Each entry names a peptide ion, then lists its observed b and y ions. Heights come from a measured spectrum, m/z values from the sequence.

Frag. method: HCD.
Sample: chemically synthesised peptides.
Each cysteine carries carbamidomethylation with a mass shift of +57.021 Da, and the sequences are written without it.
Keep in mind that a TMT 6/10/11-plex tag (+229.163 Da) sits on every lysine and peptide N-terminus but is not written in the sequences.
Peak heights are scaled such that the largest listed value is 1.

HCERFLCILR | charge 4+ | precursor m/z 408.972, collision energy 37
175.119	1.00 y1
184.118	0.25 b1++
264.134	0.03 b2++
271.473	0.19 b4+++
288.203	0.72 y2
320.495	0.04 b5+++
367.229	0.33 b1
401.287	0.34 y3
406.705	0.94 b4++
480.240	0.28 b5++
489.289	0.05 y7++
527.260	0.03 b2
536.782	0.21 b6++
553.811	0.07 y8++
561.318	0.25 y4
616.797	0.07 b7++
633.826	0.07 y9++
656.302	0.04 b3
673.339	0.05 b8++
821.470	0.06 y6

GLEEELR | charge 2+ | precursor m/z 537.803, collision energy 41
175.119	0.88 y1
287.192	0.19 b1
288.203	1.00 y2
400.276	0.24 b2
417.246	0.17 y3
529.318	0.52 b3
546.288	0.18 y4
658.361	0.80 b4
675.331	0.06 y5
787.404	0.68 b5
788.415	0.21 y6

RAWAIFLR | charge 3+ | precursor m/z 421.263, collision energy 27
175.119	0.56 y1
193.639	0.14 b1++
218.139	0.03 y3++
229.158	0.11 b2++
274.681	0.08 y4++
288.203	0.10 y2
322.198	0.06 b3++
357.716	0.13 b4++
414.258	0.45 b5++
435.271	0.65 y3
457.308	0.02 b2
487.792	1.00 b6++
544.334	0.48 b7++
548.355	0.38 y4
619.393	0.18 y5
714.425	0.02 b4
805.472	0.05 y6
827.509	0.05 b5
876.509	0.02 y7
974.577	0.06 b6

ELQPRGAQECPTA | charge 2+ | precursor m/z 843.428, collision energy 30
191.103	0.08 y2
288.155	0.66 y3
359.213	0.39 b1
448.186	0.19 y4
455.769	0.01 b6++
472.297	0.22 b2
491.288	0.03 b7++
555.317	0.09 b8++
577.229	0.01 y5
600.355	0.59 b3
619.838	0.61 b9++
699.854	1.00 b10++
705.287	0.02 y6
748.380	0.19 b11++
798.904	0.76 b12++
833.346	0.02 y8
853.509	0.07 b5
910.531	0.02 b6
981.568	0.04 b7
989.447	0.02 y9
1086.500	0.54 y10
1109.626	0.07 b8
1214.558	0.18 y11
1238.669	0.23 b9
1327.642	0.31 y12
1398.700	0.26 b10

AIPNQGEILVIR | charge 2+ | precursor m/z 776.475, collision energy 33
175.119	0.18 y1
301.207	0.55 b1
414.291	0.71 b2
569.833	0.07 y10++
613.440	0.09 y5
625.387	0.02 b4
626.375	0.02 y11++
799.504	0.05 y7
927.562	0.02 y8
939.510	0.12 b7
1041.605	0.02 y9
1052.594	0.08 b8
1138.658	1.00 y10
1165.678	0.06 b9
1251.742	0.14 y11
1264.746	0.05 b10
1377.830	0.03 b11

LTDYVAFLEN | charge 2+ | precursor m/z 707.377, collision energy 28
133.061	0.09 y1
262.103	0.17 y2
375.187	0.11 y3
522.256	0.05 y4
559.329	0.10 b3
722.392	0.18 b4
821.461	0.30 b5
892.498	1.00 b6
1039.566	0.65 b7
1152.650	0.26 b8
1281.693	0.06 b9

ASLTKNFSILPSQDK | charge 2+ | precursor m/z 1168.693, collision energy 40
301.207	0.19 b1
376.276	1.00 y1
388.239	0.29 b2
491.303	0.17 y2
501.323	0.19 b3
602.371	0.19 b4
610.874	0.06 b7++
619.361	0.15 y3
654.390	0.28 b8++
706.393	0.12 y4
710.932	0.12 b9++
767.474	0.03 b10++
803.446	0.96 y5
916.530	0.28 y6
918.535	0.04 y12++
959.629	0.18 b5
1029.614	0.05 y7
1073.672	0.39 b6
1116.646	0.08 y8
1220.740	0.20 b7
1307.772	0.44 b8
1377.758	0.04 y10
1420.856	0.17 b9
1533.940	0.12 b10